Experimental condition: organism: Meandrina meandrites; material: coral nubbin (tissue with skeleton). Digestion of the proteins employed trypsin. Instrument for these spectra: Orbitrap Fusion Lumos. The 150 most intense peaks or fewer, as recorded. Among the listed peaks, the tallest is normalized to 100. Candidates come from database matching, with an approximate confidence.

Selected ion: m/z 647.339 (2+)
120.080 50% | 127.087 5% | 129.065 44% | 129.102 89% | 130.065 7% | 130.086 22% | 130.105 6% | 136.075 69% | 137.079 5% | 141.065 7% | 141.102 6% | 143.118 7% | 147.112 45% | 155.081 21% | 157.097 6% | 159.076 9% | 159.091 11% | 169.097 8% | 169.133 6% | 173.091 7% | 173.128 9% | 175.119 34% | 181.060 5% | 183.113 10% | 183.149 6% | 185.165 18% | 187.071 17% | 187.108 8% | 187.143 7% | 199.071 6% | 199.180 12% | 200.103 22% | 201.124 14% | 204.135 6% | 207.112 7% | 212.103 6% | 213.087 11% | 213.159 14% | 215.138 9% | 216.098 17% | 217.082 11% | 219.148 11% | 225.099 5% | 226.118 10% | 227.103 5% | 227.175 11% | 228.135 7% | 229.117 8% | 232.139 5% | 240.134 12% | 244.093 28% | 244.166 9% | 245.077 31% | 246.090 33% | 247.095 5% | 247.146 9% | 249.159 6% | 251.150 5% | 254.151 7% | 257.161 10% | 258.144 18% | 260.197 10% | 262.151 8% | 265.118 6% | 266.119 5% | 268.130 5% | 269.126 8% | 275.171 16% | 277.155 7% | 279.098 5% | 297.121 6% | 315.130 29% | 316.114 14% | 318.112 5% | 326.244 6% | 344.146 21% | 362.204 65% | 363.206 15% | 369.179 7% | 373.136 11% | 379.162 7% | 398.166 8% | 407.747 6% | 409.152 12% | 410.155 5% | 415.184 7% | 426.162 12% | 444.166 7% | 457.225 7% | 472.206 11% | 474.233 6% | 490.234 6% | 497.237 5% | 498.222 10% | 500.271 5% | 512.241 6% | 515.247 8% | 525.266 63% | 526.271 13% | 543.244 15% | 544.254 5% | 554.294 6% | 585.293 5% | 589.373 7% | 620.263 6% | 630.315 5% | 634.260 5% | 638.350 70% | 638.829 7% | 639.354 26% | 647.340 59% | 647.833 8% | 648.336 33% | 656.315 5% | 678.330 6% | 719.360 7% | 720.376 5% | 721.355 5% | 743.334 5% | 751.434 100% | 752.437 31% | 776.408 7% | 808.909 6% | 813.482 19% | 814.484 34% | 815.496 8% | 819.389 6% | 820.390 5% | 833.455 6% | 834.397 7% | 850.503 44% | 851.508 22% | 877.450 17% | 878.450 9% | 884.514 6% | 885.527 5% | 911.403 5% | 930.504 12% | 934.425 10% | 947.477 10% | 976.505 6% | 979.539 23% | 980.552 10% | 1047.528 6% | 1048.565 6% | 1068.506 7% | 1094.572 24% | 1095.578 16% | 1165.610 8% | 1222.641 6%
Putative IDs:
1) AGADEVILYSQK (almost certain, 99%)
Molecular formula: C57H92N14O20; Monoisotopic mass: 1292.6612 Da; Intensity explained: 60%; Backbone bonds with an ion: 11 of 11; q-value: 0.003; Termini: one end was not made by the enzyme; Order taken from the database: none
Identified fragments:
| m/z | ion |
|---|---|
| 129.065 | b2 |
| 129.102 | y1-H2O |
| 130.086 | y1-NH3 |
| 130.105 | y1-H2O iso1 |
| 136.075 | imm Y |
| 137.079 | imm Y iso1 |
| 147.112 | y1 |
| 159.076 | int. AD-CO |
| 185.165 | int. VI-CO |
| 187.071 | int. AD |
| 199.180 | int. IL-CO |
| 200.103 | b3 |
| 201.124 | int. EV-CO |
| 213.159 | int. VI |
| 216.098 | int. SQ |
| 217.082 | int. DE-CO |
| 227.175 | int. IL |
| 229.117 | int. EV |
| 244.093 | int. GAD |
| 245.077 | int. DE |
| 249.159 | int. LY-CO |
| 257.161 | y2-H2O |
| 258.144 | y2-NH3 |
| 275.171 | y2 |
| 277.155 | int. LY |
| 297.121 | b4-H2O |
| 315.130 | b4 |
| 316.114 | int. ADE |
| 326.244 | int. VIL |
| 344.146 | int. DEV |
| 362.204 | y3 |
| 363.206 | y3 iso1 |
| 373.136 | int. GADE |
| 379.162 | int. YSQ |
| 415.184 | int. ADEV |
| 426.162 | b5-H2O |
| 515.247 | a6 |
| 525.266 | y4 |
| 526.271 | y4 iso1 |
| 543.244 | b6 |
| 638.350 | y5 |
| 638.829 | precursor-NH3^2+ |
| 639.354 | y5 iso1 |
| 647.340 | precursor^2+ |
| 751.434 | y6 |
| 752.437 | y6 iso1 |
| 850.503 | y7 |
| 851.508 | y7 iso1 |
| 979.539 | y8 |
| 1094.572 | y9 |
| 1095.578 | y9 iso1 |
| 1165.610 | y10 |
| 1222.641 | y11 |